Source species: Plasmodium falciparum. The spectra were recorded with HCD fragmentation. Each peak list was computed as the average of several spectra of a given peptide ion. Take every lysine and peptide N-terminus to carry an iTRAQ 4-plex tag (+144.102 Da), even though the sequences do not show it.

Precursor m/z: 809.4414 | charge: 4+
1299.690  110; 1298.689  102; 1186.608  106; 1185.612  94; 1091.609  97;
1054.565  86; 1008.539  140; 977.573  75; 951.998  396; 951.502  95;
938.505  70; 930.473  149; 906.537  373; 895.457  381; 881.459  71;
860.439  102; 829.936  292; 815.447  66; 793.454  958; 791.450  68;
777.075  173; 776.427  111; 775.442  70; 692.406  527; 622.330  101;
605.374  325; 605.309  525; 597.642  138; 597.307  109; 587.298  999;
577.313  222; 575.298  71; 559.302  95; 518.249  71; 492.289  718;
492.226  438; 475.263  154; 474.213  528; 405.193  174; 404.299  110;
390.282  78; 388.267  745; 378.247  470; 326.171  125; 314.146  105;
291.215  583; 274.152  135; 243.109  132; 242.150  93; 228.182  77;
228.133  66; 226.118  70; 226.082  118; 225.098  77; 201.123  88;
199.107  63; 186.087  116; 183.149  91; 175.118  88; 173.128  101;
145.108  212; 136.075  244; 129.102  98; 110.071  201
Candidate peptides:
  EMSIPIDLNDKNMLIQNAITSLNSK, 0.99
Chemical formula: C131[13C]9H240N35[15N]3O44S2; Cleavages seen: 19 of 24; Residues whose order the peaks leave open: P5-I6, L8-N12
Annotation:
* 291.215 = y1
* 378.247 = y2
* 492.289 = y3
* 605.374 = y4
* 692.406 = y5
* 793.454 = y6
* 906.537 = y7
* 977.573 = y8
* 1091.609 = y9
* 274.152 = b1
* 405.193 = b2
* 492.226 = b3
* 605.309 = b4
* 815.447 = b6
* 930.473 = b7
* 829.936 = b12++
* 895.457 = b13++
* 951.998 = b14++
* 1008.539 = b15++
* 475.263 = y3-NH3
* 775.442 = y6-H2O
* 776.427 = y6-NH3
* 474.213 = b3-H2O
* 587.298 = b4-H2O
* 577.313 = a4
* 173.128 = int(SI-CO)
* 186.087 = int(NA)
* 201.123 = int(SI)
* 228.133 = int(LN)
* 242.150 = int(IQ)
* 243.109 = int(QN)
* 314.146 = int(QNA)
* 326.171 = int(PID)
* 145.108 = tag ion